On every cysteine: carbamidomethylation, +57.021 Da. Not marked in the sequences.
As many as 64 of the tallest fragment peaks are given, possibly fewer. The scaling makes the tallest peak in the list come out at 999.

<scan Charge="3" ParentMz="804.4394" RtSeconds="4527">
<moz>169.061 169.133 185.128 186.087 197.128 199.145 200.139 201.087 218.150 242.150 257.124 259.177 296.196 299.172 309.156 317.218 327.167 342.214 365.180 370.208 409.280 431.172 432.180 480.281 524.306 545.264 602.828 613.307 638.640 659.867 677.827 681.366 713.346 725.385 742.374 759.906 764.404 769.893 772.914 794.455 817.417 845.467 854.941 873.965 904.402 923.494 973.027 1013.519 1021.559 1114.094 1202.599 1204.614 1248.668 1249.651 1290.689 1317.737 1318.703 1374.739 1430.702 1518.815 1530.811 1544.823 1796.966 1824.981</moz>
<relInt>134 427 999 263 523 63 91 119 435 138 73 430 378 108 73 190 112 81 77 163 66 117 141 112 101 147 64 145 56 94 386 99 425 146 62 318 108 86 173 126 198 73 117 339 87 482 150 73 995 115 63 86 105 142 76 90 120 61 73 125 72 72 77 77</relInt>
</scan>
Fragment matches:
ion	m/z
int(PV-CO)	169.133
b2	185.128
int(GQ)	186.087
int(PV)	197.128
int(VV)	199.145
y2-H2O	200.139
y2	218.150
b3	242.150
int(AGGA)	257.124
int(PVV)	296.196
int(IGQ)	299.172
y3	317.218
a4	342.214
b4	370.208
int(PVVI)	409.280
y4	480.281
int(PVVID)	524.306
y7	725.385
y16 2+	759.906
y17 2+	817.417
y18 2+	873.965
y19 2+	923.494
y20 2+	973.027
y21 2+	1021.559
y23 2+	1114.094
y14	1248.668
b13	1317.737
y16	1518.815
Match: AIGQPVVIDNRPGAGGAIGSTYVAK (99%)
Modified residues: none; Monoisotopic mass: 2410.2969 Da; Precursor error: -0.2 ppm; Backbone bonds with an ion: 14 of 24; Source protein: Extra-cytoplasmic solute receptor Bug family (bug, Q1LCP6); Position in protein: 80-104; Species: Cupriavidus metallidurans; Observed mass: 2410.296 Da; Residues the ladder does not order: A1-I2, N10-R11, P12-G13, A14-I18, G19-T21, A24-K25

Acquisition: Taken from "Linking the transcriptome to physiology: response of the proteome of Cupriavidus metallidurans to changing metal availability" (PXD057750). Organism of origin: Cupriavidus metallidurans CH34. Digestion: trypsin. Instrument: Orbitrap Exploris 480 (fragmentation by HCD).